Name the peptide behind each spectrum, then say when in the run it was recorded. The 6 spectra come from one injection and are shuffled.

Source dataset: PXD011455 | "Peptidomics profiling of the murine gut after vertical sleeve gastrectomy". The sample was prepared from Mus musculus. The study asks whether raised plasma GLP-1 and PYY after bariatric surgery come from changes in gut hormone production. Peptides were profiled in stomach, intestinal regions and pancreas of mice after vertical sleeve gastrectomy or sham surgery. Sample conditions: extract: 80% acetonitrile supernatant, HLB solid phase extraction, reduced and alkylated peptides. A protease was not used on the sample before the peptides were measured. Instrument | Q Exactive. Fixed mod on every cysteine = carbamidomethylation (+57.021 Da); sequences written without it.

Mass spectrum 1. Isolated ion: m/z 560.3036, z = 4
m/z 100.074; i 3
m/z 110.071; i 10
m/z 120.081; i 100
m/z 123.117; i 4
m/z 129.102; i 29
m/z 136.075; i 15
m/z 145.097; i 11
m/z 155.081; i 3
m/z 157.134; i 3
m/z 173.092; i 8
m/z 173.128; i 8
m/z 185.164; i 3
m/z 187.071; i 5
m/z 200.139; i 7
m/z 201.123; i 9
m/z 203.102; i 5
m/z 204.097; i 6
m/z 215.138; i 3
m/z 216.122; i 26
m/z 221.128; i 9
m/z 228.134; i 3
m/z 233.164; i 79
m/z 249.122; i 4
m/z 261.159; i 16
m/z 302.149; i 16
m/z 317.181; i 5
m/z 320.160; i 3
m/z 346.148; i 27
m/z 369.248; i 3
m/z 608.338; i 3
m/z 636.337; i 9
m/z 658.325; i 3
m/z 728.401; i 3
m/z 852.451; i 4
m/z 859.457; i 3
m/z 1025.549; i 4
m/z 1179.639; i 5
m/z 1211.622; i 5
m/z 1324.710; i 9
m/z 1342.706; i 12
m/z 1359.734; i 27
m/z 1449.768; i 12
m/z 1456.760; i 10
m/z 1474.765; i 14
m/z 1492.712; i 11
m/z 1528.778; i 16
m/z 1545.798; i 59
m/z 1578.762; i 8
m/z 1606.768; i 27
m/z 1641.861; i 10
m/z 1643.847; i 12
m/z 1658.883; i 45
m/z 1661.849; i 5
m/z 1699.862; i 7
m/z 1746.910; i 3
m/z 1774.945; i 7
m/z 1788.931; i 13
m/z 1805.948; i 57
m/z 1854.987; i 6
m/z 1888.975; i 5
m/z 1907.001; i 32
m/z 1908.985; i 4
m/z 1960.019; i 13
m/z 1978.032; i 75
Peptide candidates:
#1 FIATFIADHIRHHAKYLNA | 99%
Labelled peaks: 204.097 y2, 317.181 y3, 608.338 y5, 1359.734 y11, 1474.765 y12, 1545.798 y13, 1658.883 y14, 1805.948 y15, 1907.001 y16, 636.337 y16^3, 1978.032 y17, 261.159 b2, 187.071 y2-NH3, 1342.706 y11-NH3, 1456.760 y12-H2O, 1528.778 y13-NH3, 1641.861 y14-NH3, 1788.931 y15-NH3, 1888.975 y16-H2O, 1960.019 y17-H2O, 233.164 a2, 145.097 internal-AT-CO, 155.081 internal-AT-H2O, 173.092 internal-AT, 200.139 internal-AK, 221.128 internal-TF-CO, 228.134 internal-LN, 249.122 internal-TF, 302.149 internal-ATF-H2O, 320.160 internal-ATF, 110.071 imm H, 120.081 imm F, 136.075 imm Y
Retention time: 48.4 min

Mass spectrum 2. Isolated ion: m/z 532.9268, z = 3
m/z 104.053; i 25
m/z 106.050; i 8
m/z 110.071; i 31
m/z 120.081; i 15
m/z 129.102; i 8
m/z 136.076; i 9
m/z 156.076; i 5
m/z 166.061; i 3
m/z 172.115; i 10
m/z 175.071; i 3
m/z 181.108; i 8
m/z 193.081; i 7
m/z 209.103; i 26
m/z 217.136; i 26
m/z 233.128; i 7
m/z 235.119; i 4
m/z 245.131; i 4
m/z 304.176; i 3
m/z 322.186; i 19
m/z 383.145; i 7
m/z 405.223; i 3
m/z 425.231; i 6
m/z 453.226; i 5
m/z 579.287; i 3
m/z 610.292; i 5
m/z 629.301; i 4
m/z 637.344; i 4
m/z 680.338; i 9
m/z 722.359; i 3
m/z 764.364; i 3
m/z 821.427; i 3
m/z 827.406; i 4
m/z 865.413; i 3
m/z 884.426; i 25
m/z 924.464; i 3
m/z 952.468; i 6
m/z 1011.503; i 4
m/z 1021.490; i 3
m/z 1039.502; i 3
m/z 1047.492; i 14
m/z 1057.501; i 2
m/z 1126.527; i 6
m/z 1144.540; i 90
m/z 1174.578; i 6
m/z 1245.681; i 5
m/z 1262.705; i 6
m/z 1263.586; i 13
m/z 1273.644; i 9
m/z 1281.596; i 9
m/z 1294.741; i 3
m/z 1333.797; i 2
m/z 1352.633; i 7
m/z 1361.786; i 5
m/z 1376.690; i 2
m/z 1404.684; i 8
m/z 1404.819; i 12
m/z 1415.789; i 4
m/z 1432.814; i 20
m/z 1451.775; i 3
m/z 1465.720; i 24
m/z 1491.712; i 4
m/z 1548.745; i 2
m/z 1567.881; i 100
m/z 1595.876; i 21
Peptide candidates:
#1 MLAHPYGFTRVMSS | 99%
Labelled peaks: 106.050 y1, 193.081 y2, 579.287 y5, 680.338 y6, 827.406 y7, 884.426 y8, 1047.492 y9, 1144.540 y10, 1281.596 y11, 1352.633 y12, 1465.720 y13, 245.131 b2, 453.226 b4, 1174.578 b10, 1273.644 b11, 1404.684 b12, 1491.712 b13, 175.071 y2-H2O, 1126.527 y10-H2O, 1263.586 y11-H2O, 217.136 a2, 425.231 a4, 1376.690 a12, 181.108 internal-AH-CO, 209.103 internal-AH, 235.119 internal-HP, 322.186 internal-LAH, 405.223 internal-FTR, 722.359 internal-PYGFTR, 104.053 imm M, 110.071 imm H, 120.081 imm F, 136.076 imm Y
Retention time: 43.6 min

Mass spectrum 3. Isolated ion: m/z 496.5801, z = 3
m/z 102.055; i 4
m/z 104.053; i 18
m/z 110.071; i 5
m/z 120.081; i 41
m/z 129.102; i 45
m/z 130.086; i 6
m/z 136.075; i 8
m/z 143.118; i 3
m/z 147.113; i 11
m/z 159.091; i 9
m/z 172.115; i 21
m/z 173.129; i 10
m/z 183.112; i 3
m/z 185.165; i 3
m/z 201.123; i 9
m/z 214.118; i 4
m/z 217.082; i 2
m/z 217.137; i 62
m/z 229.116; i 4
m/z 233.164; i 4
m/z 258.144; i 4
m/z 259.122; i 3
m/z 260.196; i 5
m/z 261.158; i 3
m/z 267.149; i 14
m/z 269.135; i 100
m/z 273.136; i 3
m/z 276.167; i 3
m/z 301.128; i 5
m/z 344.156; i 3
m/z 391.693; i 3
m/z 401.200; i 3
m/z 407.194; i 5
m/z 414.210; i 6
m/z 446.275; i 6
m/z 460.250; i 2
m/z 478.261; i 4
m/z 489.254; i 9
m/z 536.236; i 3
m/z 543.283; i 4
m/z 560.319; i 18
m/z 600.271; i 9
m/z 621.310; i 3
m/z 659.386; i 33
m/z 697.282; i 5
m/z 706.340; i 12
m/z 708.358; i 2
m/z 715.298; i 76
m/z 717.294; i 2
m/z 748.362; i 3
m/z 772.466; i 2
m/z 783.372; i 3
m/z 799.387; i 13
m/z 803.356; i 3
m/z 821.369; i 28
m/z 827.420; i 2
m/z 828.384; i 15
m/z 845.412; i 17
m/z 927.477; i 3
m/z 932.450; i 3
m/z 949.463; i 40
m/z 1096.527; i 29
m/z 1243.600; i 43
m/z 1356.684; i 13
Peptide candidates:
#1 MIFFKDGLEMEK | 99%
Labelled peaks: 147.113 y1, 407.194 y3, 536.236 y4, 706.340 y6, 821.369 y7, 949.463 y8, 1096.527 y9, 1243.600 y10, 1356.684 y11, 391.693 b6^2, 129.102 y1-H2O, 130.086 y1-NH3, 258.144 y2-H2O, 803.356 y7-H2O, 217.137 a2, 102.055 imm E, 104.053 imm M, 120.081 imm F
Retention time: 51.1 min

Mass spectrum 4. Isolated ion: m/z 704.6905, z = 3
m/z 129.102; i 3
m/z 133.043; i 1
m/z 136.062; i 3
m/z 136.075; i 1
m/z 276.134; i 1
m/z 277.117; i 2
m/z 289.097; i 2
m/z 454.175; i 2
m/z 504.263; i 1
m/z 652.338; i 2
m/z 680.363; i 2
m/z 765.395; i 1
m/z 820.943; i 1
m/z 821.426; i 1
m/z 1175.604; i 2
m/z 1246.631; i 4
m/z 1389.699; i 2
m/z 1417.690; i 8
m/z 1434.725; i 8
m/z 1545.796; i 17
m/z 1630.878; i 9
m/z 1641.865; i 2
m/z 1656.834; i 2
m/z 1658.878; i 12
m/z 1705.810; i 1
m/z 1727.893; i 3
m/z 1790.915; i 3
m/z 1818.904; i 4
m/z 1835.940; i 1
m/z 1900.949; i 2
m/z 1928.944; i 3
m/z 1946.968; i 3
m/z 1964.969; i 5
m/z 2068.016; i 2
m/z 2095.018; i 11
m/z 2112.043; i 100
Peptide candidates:
#1 [+42.0106]-AGRGGAARPNGPAAGNKICQF | 99%
Labelled peaks: 454.175 y3, 765.395 y14^2, 504.263 b11^2, 1175.604 b13, 1246.631 b14, 652.338 b15^2, 1417.690 b16, 1545.796 b17, 1658.878 b18, 1818.904 b19, 1946.968 b20, 276.134 y2-H2O, 277.117 y2-NH3, 1641.865 b18-NH3, 820.943 b18-H2O^2, 821.426 b18-NH3^2, 1928.944 b20-H2O, 1389.699 a16, 1630.878 a18, 1790.915 a19, 2112.043 p, 133.043 imm C(cam)
Retention time: 35.4 min

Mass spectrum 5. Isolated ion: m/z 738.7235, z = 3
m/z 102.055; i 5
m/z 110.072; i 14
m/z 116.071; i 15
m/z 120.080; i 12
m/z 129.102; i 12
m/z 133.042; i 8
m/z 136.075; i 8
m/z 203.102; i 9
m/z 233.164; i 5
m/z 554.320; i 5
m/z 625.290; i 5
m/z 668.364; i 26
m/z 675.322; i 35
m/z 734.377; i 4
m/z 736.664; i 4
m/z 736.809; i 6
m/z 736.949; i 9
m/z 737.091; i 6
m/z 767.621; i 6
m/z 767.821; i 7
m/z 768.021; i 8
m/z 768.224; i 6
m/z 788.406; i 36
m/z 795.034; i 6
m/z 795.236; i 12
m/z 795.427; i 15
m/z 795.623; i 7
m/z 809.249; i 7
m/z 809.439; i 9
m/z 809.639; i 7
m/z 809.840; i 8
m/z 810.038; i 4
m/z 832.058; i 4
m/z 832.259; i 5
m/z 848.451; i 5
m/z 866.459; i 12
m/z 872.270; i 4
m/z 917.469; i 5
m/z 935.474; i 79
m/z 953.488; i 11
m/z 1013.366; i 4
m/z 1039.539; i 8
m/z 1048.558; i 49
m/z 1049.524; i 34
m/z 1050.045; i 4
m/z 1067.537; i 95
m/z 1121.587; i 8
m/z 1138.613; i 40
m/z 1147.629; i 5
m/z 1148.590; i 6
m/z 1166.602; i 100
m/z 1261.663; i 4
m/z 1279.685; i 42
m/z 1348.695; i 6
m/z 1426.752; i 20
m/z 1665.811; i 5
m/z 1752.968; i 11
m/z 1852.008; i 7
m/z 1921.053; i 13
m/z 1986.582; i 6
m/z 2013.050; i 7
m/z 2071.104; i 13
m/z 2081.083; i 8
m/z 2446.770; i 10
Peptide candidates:
#1 FIRHNPTSNVLFLGRVCSP | 99%
Labelled peaks: 116.071 y1, 203.102 y2, 675.322 y6, 788.406 y7, 935.474 y8, 1048.558 y9, 1147.629 y10, 1261.663 y11, 1348.695 y12, 554.320 b4, 668.364 b5, 866.459 b7, 953.488 b8, 1067.537 b9, 1166.602 b10, 1279.685 b11, 1426.752 b12, 1752.968 b15, 1852.008 b16, 1050.045 b18^2, 917.469 y8-H2O, 848.451 b7-H2O, 1049.524 b9-H2O, 1148.590 b10-H2O, 2081.083 b18-H2O, 233.164 a2, 1039.539 a9, 1138.613 a10, 110.072 imm H, 120.080 imm F, 133.042 imm C(cam)
Retention time: 46.4 min

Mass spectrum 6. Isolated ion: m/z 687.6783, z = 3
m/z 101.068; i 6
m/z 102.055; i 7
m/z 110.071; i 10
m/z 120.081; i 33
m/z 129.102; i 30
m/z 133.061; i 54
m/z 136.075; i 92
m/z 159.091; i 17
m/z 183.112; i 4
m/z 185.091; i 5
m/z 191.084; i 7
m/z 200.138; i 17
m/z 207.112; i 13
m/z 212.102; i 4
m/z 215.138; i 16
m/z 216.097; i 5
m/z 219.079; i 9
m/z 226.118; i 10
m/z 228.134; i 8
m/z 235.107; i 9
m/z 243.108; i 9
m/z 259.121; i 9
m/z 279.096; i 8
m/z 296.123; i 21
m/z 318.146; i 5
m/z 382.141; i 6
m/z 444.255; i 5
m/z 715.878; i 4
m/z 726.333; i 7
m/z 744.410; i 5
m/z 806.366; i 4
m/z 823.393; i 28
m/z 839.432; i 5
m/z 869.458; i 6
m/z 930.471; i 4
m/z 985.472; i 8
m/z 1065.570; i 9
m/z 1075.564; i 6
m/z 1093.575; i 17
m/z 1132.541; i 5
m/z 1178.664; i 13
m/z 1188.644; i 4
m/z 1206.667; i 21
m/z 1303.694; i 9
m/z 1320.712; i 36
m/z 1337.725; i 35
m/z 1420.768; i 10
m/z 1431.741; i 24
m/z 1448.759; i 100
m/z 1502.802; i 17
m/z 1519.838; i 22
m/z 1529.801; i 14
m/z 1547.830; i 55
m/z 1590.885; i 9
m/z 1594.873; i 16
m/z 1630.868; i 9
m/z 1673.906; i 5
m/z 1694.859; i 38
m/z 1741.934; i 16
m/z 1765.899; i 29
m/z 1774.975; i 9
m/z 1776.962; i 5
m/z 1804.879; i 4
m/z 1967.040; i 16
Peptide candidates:
#1 TRVSKFSTWINQVM[+15.9949]AYN | 99%
Labelled peaks: 133.061 y1, 296.123 y2, 444.255 b4, 1093.575 b9, 1206.667 b10, 1320.712 b11, 1448.759 b12, 1547.830 b13, 1694.859 b14, 1765.899 b15, 279.096 y2-NH3, 1075.564 b9-H2O, 1188.644 b10-H2O, 1431.741 b12-NH3, 715.878 b12-H2O^2, 1630.868 b14-CH4SO, 1178.664 a10, 1420.768 a12, 1519.838 a13, 191.084 internal-M[+15.9949]A-CO, 200.138 internal-IN-CO, 207.112 internal-FS-CO, 219.079 internal-M[+15.9949]A, 228.134 internal-IN, 235.107 internal-FS, 243.108 internal-NQ, 318.146 internal-VM[+15.9949]A, 382.141 internal-M[+15.9949]AY, 120.081 imm F, 136.075 imm Y, 159.091 imm W
Retention time: 50.5 min